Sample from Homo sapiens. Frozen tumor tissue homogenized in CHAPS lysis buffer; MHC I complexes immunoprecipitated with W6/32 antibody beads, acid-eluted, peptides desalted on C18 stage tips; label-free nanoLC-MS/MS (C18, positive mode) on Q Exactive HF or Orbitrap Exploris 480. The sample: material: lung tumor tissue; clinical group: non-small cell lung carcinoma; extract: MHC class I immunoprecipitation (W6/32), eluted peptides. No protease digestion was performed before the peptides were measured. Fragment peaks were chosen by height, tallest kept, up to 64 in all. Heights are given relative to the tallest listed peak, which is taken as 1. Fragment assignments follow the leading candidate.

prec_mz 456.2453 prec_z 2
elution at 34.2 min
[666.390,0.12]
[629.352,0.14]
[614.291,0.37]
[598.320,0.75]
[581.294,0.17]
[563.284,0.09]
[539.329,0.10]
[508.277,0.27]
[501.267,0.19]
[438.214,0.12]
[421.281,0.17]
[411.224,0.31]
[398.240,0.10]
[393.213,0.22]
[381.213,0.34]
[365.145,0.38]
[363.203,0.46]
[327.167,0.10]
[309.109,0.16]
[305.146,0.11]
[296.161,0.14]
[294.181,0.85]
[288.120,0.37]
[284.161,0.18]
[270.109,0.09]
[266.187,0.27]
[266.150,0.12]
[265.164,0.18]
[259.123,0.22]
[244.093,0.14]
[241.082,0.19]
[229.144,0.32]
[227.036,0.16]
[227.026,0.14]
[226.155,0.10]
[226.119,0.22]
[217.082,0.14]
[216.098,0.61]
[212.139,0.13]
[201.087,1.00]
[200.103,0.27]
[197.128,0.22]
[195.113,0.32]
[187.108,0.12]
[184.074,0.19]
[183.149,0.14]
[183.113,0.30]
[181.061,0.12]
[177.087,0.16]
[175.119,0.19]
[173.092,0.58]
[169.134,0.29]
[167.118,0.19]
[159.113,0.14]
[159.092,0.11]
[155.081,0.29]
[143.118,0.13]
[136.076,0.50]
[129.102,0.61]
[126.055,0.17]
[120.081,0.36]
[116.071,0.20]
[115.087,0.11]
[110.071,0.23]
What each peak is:
| m/z | ion |
|---|---|
| 305.146 | y_3 +SQA |
| 501.267 | y_5 +PV |
| 598.320 | y_6 +P |
| 201.087 | b_2 +EA |
| 411.224 | b_4 +LP |
| 508.277 | b_5 +P |
| 200.103 | y_2-H2O |
| 288.120 | y_3-NH3 |
| 581.294 | y_6-NH3 |
| 296.161 | b_3-H2O |
| 393.213 | b_4-H2O |
| 173.092 | a_2 |
| 266.150 | PVS-H2O internal |
| 284.161 | PVS internal |
| 294.181 | PPV internal |
| 381.213 | PPVS internal |
Leading candidate: EALPPVSQA
Reliability: 95%
Competing matches: none
PTMs: none
Molecular formula: C40H66N10O14
Calculated monoisotopic mass: 910.4760 Da
Error: +0.1 ppm
Share of listed intensity explained: 36%
Protein match: Tensin-2 (TNS2, Q63HR2)
Protein's organism: Homo sapiens
Observed mass: 910.476 Da
Order not fixed by the main ion series: E1-A2, S7-A9